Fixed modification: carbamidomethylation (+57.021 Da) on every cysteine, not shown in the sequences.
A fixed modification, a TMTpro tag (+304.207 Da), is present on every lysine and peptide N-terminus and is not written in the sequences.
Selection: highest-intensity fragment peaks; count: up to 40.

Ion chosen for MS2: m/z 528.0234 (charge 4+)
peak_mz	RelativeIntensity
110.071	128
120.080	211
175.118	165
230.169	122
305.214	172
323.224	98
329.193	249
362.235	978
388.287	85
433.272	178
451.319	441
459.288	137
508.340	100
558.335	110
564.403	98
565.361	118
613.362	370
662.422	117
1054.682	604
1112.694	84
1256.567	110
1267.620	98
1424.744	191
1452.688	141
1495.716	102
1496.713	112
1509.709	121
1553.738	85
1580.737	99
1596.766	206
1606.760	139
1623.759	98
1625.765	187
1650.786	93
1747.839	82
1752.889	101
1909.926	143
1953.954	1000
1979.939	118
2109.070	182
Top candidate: GPPGPVGPPGLTGPAGEPGR, carrying a calcium ion in place of two protons (+37.947 Da) at an undetermined site 40%
What each peak is: y1 (175.118), tag ion (305.214), y3 (329.193), b1 (362.235), b2 (459.288), b4 (613.362), y16 (1496.713), y17 (1553.738), y18 (1650.786), y19 (1747.839), parent (2109.070)

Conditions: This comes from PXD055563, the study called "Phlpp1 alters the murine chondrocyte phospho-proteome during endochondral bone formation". The sample analysed here came from Mus musculus. Conditions of this sample: material: chondrocytes; extract: total protein (unenriched); fraction: 02. Protein digestion was performed with trypsin. Spectra were acquired on Orbitrap Fusion Lumos.